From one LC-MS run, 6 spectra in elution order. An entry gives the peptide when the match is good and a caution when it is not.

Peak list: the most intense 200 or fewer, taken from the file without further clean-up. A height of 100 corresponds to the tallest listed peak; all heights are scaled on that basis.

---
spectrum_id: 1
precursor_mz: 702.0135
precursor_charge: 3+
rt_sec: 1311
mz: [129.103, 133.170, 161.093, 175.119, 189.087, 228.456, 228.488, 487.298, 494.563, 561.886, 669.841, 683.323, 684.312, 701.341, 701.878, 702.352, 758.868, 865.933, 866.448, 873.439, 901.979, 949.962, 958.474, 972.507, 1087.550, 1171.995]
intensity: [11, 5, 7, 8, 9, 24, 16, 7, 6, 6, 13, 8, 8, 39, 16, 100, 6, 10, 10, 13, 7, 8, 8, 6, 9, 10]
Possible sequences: {"STNATNSNVKDVGAEEPSRK": "90%"}
Intensity explained: 22%
Identified fragments: 873.439 = y8; 129.103 = y1-H2O; 865.933 = y16++; 189.087 = b2; 949.962 = y18-NH3++; 958.474 = y18++; 161.093 = a2; 487.298 = y4; 972.507 = y9

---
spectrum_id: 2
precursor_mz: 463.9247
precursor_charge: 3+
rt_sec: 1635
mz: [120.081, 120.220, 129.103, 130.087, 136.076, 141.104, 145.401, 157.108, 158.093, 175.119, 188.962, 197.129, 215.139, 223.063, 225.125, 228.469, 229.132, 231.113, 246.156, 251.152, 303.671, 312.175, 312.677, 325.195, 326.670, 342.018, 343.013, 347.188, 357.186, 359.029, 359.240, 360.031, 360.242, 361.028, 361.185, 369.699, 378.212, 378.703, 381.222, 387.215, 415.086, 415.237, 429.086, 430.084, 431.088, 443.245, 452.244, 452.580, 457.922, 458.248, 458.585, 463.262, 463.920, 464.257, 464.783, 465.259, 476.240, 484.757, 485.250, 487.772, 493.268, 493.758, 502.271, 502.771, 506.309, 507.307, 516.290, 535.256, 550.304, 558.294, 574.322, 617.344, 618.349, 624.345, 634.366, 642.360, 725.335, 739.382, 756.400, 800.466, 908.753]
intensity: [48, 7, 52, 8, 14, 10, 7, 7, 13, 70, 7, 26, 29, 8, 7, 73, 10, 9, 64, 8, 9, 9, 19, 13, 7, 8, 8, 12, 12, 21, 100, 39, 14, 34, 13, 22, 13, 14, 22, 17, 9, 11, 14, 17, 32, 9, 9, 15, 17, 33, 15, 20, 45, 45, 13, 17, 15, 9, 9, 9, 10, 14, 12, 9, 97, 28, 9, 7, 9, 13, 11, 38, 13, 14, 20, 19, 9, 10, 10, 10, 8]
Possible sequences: {"EIRKDNQFLAR": "99%"}
Intensity explained: 46%
Identified fragments: 359.240 = y3; 506.309 = y4; 175.119 = y1; 246.156 = y2; 120.081 = imm F; 617.344 = y5-NH3; 458.248 = precursor-NH3+++; 215.139 = a2; 507.307 = y4 13C; 369.699 = b6-H2O++; 381.222 = b3-H2O; 634.366 = y5; 312.677 = b5-H2O++; 642.360 = b5; 457.922 = precursor-H2O+++; 458.585 = precursor-NH3+++ 13C; 624.345 = b5-H2O; 378.703 = b6++; 360.242 = y3 13C; 618.349 = y5-NH3 13C; 158.093 = y1-NH3; 574.322 = y9++; 229.132 = y2-NH3; 756.400 = b6; 225.125 = b2-H2O; 157.108 = y1-H2O

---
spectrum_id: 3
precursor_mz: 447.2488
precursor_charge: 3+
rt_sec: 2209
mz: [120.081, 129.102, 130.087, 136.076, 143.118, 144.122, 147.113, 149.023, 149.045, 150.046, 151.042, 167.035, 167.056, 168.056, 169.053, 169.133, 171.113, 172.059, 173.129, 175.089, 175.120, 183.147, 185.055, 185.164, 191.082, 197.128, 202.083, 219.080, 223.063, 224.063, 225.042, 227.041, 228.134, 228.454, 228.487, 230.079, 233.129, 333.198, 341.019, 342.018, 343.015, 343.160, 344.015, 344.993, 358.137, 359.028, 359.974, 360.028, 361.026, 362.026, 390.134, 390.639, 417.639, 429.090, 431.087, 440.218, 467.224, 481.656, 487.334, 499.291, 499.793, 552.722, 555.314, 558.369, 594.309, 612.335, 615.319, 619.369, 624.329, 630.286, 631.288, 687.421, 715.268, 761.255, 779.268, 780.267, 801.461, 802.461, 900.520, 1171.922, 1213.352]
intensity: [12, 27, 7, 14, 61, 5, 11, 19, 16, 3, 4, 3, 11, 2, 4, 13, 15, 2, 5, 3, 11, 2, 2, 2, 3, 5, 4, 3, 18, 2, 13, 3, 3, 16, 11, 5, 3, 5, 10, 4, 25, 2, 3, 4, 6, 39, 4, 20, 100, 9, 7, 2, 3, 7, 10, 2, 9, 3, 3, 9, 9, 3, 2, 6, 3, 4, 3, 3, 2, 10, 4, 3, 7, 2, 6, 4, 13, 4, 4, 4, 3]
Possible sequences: {"NDLPVNEAAIRK": "90%"}
Intensity explained: 16%
Identified fragments: 129.102 = y1-H2O; 801.461 = y7; 147.113 = y1; 499.291 = y9++; 499.793 = y9++ 13C; 130.087 = y1-NH3; 558.369 = y5; 333.198 = y9+++; 230.079 = b2; 802.461 = y7 13C; 900.520 = y8; 202.083 = a2; 687.421 = y6; 487.334 = y4; 440.218 = b4; 343.160 = b3

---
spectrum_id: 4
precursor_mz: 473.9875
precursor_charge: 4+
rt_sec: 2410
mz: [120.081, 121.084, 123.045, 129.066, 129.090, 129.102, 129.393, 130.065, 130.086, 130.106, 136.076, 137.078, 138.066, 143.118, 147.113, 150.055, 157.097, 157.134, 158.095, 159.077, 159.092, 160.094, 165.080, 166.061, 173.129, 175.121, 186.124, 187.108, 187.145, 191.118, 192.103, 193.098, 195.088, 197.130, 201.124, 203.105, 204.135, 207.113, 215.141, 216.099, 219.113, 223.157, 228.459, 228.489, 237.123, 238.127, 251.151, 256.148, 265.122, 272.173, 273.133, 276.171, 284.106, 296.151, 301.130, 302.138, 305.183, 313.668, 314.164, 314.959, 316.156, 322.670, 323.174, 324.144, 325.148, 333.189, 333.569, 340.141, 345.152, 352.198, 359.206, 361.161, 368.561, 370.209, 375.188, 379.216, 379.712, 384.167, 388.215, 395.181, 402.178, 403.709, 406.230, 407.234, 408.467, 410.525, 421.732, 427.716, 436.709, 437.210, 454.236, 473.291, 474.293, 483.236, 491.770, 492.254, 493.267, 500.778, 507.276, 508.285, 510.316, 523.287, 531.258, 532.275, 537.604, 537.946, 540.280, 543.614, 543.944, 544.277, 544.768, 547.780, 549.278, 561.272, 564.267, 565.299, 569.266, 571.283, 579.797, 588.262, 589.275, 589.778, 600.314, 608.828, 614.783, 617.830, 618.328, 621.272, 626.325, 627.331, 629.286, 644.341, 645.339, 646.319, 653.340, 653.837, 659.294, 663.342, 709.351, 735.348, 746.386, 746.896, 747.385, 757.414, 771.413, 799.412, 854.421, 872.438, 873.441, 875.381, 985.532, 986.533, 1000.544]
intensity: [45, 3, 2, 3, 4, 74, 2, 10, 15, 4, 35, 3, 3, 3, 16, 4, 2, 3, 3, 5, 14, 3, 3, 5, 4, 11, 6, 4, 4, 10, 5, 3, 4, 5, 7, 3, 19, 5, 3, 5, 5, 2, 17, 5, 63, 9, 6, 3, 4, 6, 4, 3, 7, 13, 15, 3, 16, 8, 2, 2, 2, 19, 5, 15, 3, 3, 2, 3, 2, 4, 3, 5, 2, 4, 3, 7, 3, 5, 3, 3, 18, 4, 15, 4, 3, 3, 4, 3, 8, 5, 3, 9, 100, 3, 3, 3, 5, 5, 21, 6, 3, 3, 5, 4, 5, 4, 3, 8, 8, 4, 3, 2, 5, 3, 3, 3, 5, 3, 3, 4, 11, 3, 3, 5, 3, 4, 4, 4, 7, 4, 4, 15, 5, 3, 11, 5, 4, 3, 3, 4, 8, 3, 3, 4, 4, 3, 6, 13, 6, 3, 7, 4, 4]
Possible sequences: {"TYHWASFKDIHTTTGK": "99%"}
Intensity explained: 59%
Identified fragments: 129.102 = y1-H2O; 237.123 = a2; 120.081 = imm F; 136.076 = imm Y; 507.276 = y5; 204.135 = y2; 322.670 = y6++; 402.178 = b3; 305.183 = y3; 147.113 = y1; 324.144 = internal-HW; 644.341 = y6; 301.130 = internal-YH; 130.086 = y1-NH3; 406.230 = y4; 159.092 = imm W; 296.151 = internal-HW-CO; 872.438 = y8; 653.340 = y12++; 238.127 = a2 13C; 543.614 = y14+++; 543.944 = y14+++ 13C; 746.386 = y13++; 313.668 = y6-H2O++; 379.216 = y7++; 626.325 = y6-H2O; 854.421 = y8-H2O; 873.441 = y8 13C; 251.151 = internal-IH; 186.124 = y2-H2O; 323.174 = y6++ 13C; 653.837 = y12++ 13C; 384.167 = b3-H2O; 608.828 = y11-H2O++; 645.339 = y6 13C; 159.077 = internal-AS; 500.778 = y9++; 187.108 = y2-NH3; 735.348 = b12-H2O++; 1000.544 = y9; 627.331 = y6-H2O 13C; 407.234 = y4 13C; 757.414 = y7; 265.122 = b2; 588.262 = b4; 544.277 = y14+++ 13C2; 617.830 = y11++; 370.209 = y7-H2O++; 352.198 = internal-IHT; 659.294 = b5; 618.328 = y11++ 13C; 121.084 = imm F 13C; 203.105 = internal-TT; 492.254 = y9-NH3++; 427.716 = y8-H2O++; 395.181 = internal-HWA; 491.770 = y9-H2O++; 565.299 = y10-H2O++; 325.148 = internal-HW 13C; 160.094 = imm W 13C; 137.078 = imm Y 13C; 388.215 = y4-H2O; 276.171 = internal-FK; 875.381 = b7-H2O; 314.164 = y6-NH3++; 223.157 = internal-IH-CO

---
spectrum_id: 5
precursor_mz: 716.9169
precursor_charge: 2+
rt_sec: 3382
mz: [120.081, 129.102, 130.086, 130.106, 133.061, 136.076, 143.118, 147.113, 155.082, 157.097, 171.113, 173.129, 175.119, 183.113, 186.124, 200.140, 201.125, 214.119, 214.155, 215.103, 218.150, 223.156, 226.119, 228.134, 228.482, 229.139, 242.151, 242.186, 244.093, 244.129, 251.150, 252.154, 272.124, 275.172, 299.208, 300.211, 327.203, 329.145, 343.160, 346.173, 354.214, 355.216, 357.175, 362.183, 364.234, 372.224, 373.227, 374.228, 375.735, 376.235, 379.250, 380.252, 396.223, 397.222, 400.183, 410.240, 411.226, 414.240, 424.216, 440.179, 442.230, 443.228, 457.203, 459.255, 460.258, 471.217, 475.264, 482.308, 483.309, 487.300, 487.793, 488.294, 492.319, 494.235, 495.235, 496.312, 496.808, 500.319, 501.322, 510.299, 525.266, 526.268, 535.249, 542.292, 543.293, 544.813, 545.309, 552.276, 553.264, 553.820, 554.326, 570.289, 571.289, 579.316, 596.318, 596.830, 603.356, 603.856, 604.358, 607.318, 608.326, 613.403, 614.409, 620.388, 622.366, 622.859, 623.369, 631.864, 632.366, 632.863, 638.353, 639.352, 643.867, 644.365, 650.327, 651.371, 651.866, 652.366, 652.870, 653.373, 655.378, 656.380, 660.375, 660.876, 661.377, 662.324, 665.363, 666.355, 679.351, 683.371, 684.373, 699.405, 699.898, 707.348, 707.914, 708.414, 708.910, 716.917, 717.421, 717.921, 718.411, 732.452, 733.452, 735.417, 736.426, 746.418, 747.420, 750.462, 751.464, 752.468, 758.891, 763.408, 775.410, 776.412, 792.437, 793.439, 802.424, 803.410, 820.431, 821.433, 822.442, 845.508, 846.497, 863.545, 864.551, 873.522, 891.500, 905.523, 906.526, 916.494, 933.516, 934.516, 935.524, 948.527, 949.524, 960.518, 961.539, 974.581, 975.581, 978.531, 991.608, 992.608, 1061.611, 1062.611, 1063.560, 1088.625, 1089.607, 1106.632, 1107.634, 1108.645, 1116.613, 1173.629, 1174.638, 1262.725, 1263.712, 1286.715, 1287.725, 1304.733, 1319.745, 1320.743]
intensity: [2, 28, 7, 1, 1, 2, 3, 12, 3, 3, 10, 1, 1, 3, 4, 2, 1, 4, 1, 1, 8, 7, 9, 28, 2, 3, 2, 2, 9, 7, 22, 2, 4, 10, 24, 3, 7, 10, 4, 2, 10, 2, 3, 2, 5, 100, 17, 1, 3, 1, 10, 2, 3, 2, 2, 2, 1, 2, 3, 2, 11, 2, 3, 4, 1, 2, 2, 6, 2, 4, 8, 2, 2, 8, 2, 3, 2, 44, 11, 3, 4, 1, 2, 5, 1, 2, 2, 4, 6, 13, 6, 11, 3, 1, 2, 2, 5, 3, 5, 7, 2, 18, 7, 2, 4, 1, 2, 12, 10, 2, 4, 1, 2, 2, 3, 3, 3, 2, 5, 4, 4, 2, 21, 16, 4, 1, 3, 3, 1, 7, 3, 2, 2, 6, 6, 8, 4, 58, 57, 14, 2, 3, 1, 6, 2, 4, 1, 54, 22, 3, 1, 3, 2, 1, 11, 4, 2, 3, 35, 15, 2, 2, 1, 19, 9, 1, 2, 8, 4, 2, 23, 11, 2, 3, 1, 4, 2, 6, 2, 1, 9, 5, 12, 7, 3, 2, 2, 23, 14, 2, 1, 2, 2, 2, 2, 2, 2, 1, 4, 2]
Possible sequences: {"KLKTGGNFKSPQK": "35%", "KLKTGGNFKPSQK": "35%", "anything else": "30%"}
These differ by one swap of neighbours.
Identified fragments (best match): 372.224 = y3; 716.917 = precursor++; 717.421 = precursor++ 13C; 129.102 = y1-H2O; 373.227 = y3 13C; 717.921 = precursor++ 13C2; 147.113 = y1; 1061.611 = b10; 442.230 = y4-NH3; 354.214 = y3-H2O; 275.172 = y2; 487.793 = b9++; 708.414 = precursor-NH3++; 1062.611 = b10 13C; 130.086 = y1-NH3; 707.914 = precursor-H2O++; 974.581 = b9; 652.870 = y12++; 708.910 = precursor-NH3++ 13C; 459.255 = y4; 653.373 = y12++ 13C; 1063.560 = y10; 488.294 = b9++ 13C; 699.405 = b7; 643.867 = b12++; 1286.715 = b12; 596.318 = y11++; 975.581 = b9 13C; 242.186 = b2; 1173.629 = y11-H2O; 120.081 = imm F; 644.365 = b12++ 13C; 1287.725 = b12 13C; 1174.638 = y11-H2O 13C; 355.216 = y3-H2O 13C; 374.228 = y3 13C2; 1304.733 = y12; 460.258 = internal-FKSP; 130.106 = y1-H2O 13C

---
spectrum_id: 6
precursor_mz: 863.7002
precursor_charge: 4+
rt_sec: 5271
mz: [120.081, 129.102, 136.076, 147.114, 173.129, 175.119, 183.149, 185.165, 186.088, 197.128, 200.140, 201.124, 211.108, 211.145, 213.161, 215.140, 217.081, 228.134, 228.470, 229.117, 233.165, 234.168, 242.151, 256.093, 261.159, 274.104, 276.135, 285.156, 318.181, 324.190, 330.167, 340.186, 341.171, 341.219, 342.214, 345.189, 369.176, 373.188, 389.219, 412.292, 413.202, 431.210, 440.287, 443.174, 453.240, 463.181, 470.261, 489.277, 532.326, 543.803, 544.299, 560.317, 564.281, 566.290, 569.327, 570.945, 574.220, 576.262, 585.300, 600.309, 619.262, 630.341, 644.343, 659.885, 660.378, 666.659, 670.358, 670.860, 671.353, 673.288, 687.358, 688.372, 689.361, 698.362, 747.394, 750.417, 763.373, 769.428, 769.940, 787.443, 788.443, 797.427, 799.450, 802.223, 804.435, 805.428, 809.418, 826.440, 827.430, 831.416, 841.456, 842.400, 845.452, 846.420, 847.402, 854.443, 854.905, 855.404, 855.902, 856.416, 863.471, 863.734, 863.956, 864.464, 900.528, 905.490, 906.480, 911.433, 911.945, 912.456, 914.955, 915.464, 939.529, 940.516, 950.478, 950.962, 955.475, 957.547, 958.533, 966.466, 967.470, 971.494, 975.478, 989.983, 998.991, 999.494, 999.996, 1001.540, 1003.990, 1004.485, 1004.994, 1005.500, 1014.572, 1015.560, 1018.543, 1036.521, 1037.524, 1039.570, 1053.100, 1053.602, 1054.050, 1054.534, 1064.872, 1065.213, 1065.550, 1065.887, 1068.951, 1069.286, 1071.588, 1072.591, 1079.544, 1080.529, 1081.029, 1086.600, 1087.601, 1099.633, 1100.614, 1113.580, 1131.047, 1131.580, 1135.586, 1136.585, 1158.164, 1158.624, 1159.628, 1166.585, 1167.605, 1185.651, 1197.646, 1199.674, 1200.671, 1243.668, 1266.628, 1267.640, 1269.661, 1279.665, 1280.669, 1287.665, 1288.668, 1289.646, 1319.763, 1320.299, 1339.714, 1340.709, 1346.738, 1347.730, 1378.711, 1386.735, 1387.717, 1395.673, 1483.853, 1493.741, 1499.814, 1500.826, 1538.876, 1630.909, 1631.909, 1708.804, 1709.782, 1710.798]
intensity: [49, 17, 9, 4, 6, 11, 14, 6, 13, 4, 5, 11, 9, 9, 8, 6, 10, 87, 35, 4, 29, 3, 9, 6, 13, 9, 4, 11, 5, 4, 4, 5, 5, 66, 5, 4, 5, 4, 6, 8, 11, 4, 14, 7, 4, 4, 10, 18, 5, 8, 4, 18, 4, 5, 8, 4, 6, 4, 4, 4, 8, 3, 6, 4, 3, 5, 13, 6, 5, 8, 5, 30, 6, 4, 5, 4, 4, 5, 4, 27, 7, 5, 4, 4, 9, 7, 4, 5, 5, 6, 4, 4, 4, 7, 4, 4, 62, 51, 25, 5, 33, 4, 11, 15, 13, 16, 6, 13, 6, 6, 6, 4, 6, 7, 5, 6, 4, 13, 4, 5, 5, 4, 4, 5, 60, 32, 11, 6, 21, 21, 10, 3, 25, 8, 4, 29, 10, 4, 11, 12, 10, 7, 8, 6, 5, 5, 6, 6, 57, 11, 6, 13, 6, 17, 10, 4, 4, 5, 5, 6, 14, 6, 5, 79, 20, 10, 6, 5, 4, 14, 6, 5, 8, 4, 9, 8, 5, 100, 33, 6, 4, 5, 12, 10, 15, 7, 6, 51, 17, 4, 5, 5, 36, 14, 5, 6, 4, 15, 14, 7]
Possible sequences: {"LFGALLERGELFVGQLPSEEMVMTGSQGATRK": "98%"}
Intensity explained: 29%
Identified fragments: 854.905 = y16++; 855.404 = y16++ 13C; 120.081 = imm F; 233.165 = a2; 1036.521 = y10; 855.902 = y16++ 13C2; 1003.990 = y19++; 1004.485 = y19++ 13C; 1387.717 = b26-H2O++; 1086.600 = b10; 129.102 = y1-H2O; 905.490 = y9; 1346.738 = b12; 1708.804 = y16; 1135.586 = y11; 1199.674 = b11; 900.528 = b8; 957.547 = b9; 911.433 = y17++; 261.159 = b2; 285.156 = internal-VGQ; 1004.994 = y19++ 13C2; 1087.601 = b10 13C; 1037.524 = y10 13C; 242.151 = internal-GAL; 804.435 = y8; 1266.628 = y12; 673.288 = internal-PSEEMV; 543.803 = b10++; 940.516 = b9-NH3; 1347.730 = b12 13C; 939.529 = b9-H2O; 1136.585 = y11 13C; 574.220 = internal-PSEEM; 1200.671 = b11 13C; 389.219 = b4; 1630.909 = b15; 532.326 = y5; 966.466 = y18-H2O++; 1113.580 = y31+++; 318.181 = b3; 1267.640 = y12 13C; 1631.909 = b15 13C; 147.114 = y1; 975.478 = y18++; 1395.673 = y13; 453.240 = y9++; 544.299 = b10++ 13C; 276.135 = internal-FGA; 1005.500 = y19++ 13C3; 660.378 = y6; 234.168 = a2 13C
Probably co-isolated: TDITYPAGFMDVISIDKTGENFR (3+, m/z 864.09): 175.119 = y1; 217.081 = b2; 330.167 = b3; 1079.544 = y9; 1166.585 = y10; 1279.665 = y11

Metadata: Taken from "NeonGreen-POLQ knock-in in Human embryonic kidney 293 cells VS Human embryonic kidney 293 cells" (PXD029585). The sample originates from Homo sapiens. Recorded for this sample: strain: HEK-293T; material: nuclear extract; extract: mNeonGreen-Trap immunoprecipitation. Digest: trypsin. Acquisition details: instrument Orbitrap Exploris 480, fragmentation HCD.